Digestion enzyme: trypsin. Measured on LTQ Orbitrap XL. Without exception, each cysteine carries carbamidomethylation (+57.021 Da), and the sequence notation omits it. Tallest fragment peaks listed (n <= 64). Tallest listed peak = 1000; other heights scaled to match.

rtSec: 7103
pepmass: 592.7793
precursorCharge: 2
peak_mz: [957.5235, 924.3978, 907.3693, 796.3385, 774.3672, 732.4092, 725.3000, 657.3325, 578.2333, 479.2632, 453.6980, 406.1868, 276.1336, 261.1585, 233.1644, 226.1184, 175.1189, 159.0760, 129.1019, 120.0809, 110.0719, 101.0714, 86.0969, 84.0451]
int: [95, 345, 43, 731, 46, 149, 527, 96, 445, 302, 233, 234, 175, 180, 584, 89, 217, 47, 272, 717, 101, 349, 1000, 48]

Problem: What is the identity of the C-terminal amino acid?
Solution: R, that is, arginine.

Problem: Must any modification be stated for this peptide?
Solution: Negative.

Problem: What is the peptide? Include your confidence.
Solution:
1. IFQAFGDACR - secure

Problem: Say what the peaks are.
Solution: {"y1": 175.12, "y3": 406.19, "y5": 578.23, "y6": 725.30, "y7": 796.34, "y8": 924.40, "b2": 261.16, "y8-NH3": 907.37, "y8-H2O 2+": 453.70, "a2": 233.16, "internal FQ": 276.13, "imm Q-NH3": 84.05, "imm L/I": 86.10, "imm Q": 101.07, "imm F": 120.08}